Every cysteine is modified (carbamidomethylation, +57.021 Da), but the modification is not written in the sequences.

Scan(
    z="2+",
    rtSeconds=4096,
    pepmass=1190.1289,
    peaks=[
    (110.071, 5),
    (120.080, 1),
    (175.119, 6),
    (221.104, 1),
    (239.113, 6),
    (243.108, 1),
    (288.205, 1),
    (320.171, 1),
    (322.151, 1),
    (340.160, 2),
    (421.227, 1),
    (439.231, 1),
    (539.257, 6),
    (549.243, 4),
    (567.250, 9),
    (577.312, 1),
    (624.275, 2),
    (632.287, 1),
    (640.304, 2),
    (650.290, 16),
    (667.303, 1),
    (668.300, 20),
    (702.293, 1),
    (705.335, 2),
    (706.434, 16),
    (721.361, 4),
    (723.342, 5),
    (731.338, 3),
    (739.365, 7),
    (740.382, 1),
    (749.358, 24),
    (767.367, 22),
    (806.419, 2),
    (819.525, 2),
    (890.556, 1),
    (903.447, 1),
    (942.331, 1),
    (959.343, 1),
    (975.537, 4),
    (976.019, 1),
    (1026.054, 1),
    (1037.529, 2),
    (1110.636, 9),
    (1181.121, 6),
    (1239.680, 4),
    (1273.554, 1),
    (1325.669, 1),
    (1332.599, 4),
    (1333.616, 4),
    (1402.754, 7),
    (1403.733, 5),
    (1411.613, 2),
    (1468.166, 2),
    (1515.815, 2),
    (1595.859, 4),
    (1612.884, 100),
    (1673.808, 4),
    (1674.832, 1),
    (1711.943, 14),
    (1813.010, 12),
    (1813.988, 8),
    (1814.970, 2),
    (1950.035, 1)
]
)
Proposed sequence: GDGVTHTVPIYEGYALPHAILR
Confidence in the match: 0.99
Lower-ranked matches: none close
Modified residues: none
Elemental formula: C109H167N29O31
Matched intensity: 82%
Backbone bonds with an ion: 14 of 21
Neutral mass: 2378.243 Da
Fragment matches: 175.119 y1; 288.205 y2; 706.434 y6; 819.525 y7; 890.556 y8; 1110.636 y10; 1239.680 y11; 1402.754 y12; 1515.815 y13; 1612.884 y14; 1711.943 y15; 1813.010 y16; 1950.035 y17; 975.537 y17(2+); 1026.054 y18(2+); 567.250 b6; 668.300 b7; 767.367 b8; 1673.808 b16; 1595.859 y14-17; 549.243 b6-18; 650.290 b7-18; 749.358 b8-18; 1037.529 b20-18(2+); 539.257 a6; 640.304 a7; 1181.121 prec-18(2+); 221.104 internal TH-18; 239.113 internal TH; 322.151 internal THT-18; 340.160 internal THT; 439.231 internal VTHT; 110.071 immonium H

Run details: Species sampled: Homo sapiens. The sample: material: liver tissue; method: LC-MS/MS, Q Exactive HF. Fragmentation: HCD.